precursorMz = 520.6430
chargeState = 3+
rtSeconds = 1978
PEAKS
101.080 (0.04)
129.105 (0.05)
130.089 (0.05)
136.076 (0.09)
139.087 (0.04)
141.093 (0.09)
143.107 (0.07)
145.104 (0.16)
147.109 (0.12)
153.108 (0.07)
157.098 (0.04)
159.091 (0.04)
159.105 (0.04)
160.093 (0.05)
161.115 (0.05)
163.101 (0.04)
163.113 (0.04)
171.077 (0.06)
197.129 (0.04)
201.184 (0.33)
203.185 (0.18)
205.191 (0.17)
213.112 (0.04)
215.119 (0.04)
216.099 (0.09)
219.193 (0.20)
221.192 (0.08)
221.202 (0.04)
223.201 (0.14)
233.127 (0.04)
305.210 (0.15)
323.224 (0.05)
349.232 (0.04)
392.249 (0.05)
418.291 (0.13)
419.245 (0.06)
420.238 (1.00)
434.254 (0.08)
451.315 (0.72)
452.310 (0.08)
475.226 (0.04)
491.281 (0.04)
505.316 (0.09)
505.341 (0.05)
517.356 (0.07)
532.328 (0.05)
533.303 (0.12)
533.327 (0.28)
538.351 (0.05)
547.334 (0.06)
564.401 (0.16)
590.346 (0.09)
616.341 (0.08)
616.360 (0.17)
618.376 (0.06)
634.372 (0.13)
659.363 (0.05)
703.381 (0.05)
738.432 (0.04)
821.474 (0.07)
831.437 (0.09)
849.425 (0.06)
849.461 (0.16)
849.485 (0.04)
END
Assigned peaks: {"b(1)": 420.238, "y(1)": 451.315, "b(2)": 533.327, "b(3)-H2O": 616.360, "y(2)": 564.401, "b(5)": 849.461, "intact tag": 305.210, "b(3)": 634.372, "b(5)-H2O": 831.437, "internal SQ": 216.099, "b(4)-H2O": 703.381, "a(1)": 392.249}
Proposed peptide: [+304.2054]-DLTSQFLK[+304.2054] (confident, 99%)
PTMs: an iTRAQ 8-plex tag on the N-terminus and an iTRAQ 8-plex tag on K8
Formula: C57[13C]14H118N16[15N]2O20
Theoretical neutral mass: 1558.9180 Da
Mass error: -6.9 ppm
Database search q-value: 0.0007
From protein: Niban 1/2/3 domain-containing protein (NIBAN1, A0ABI7WMA9)
Protein's organism: Felis catus
Measured neutral mass: 1558.907 Da

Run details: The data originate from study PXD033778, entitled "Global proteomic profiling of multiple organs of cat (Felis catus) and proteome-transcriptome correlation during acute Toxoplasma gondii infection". The sample originates from Felis catus. The sample: time: 7 days post-infection. Protein digestion was performed with trypsin. Instrument: TripleTOF 5600.